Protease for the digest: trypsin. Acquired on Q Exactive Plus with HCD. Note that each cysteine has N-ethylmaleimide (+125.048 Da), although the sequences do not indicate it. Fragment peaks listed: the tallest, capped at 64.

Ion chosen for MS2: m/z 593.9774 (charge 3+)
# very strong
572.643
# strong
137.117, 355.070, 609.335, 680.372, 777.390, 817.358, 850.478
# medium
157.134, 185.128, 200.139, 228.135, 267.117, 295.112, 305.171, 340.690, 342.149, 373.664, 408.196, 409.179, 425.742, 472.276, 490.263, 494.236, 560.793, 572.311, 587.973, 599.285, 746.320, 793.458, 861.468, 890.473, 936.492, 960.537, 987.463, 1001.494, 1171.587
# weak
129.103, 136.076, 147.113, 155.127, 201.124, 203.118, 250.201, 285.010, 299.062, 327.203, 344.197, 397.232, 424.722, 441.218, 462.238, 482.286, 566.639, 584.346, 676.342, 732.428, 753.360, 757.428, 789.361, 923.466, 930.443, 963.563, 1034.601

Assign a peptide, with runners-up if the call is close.
R(+10)EMTAM(ox)ALGLAHSLSR(+10) 0.95

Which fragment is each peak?
  185.128 y1
  201.124 internal SL
  305.171 y5^2+
  340.690 y6^2+
  373.664 b6^2+
  397.232 y7^2+
  409.179 b7^2+
  425.742 y8^2+
  472.276 y4
  482.286 y9^2+
  494.236 b9^2+
  572.643 p-CH4SO^3+
  587.973 p-H2O^3+
  599.285 b5
  609.335 y5
  680.372 y6
  746.320 b6
  753.360 b7-CH4SO
  789.361 a7
  793.458 y7
  817.358 b7
  850.478 y8
  923.466 b9-CH4SO
  930.443 b8
  963.563 y9
  987.463 b9
  1034.601 y10
  1171.587 b11